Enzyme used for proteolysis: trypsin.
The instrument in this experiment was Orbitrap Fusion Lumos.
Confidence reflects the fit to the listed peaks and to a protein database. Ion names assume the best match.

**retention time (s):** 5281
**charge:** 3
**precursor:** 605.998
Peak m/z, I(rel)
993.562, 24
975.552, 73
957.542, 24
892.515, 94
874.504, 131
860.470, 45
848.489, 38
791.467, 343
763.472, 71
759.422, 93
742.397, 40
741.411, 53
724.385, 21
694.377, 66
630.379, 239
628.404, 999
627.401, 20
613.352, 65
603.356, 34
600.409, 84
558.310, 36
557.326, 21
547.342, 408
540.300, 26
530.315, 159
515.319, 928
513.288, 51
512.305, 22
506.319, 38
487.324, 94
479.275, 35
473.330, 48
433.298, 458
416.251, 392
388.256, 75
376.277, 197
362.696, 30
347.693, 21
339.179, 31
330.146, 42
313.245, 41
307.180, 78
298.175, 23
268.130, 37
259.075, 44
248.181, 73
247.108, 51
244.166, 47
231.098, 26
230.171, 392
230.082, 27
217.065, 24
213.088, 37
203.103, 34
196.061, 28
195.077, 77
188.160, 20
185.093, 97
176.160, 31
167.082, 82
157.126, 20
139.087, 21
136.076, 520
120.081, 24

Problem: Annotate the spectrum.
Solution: 376.277 is y1 +K(+229.16), 433.298 is y2 +G, 547.342 is y3 +N, 694.377 is y4 +M(+15.99), 347.693 is y4(2+), 416.251 is b1 +(+229.16)-W, 515.319 is b2 +V, 628.404 is b3 +I, 791.467 is b4 +Y, 892.515 is b5 +T, 993.562 is b6 +T, 530.315 is y3-NH3, 630.379 is y4-CH4SO, 339.179 is y4-NH3(2+), 759.422 is y5-CH4SO, 860.470 is y6-CH4SO, 874.504 is b5-H2O, 975.552 is b6-H2O, 388.256 is a1, 487.324 is a2, 600.409 is a3, 763.472 is a4, 185.093 is int TT-H2O, 203.103 is int TT, 213.088 is int TE-H2O, 231.098 is int TE, 136.076 is Imm-Y, 230.171 is cleaved tag

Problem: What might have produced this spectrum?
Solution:
1) (+229.16)-WVIYTTEM(+15.99)NGK(+229.16) [high, 99%]

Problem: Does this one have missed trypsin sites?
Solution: None were missed.

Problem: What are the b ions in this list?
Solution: b1, b2, b3, b4, b5 and b6.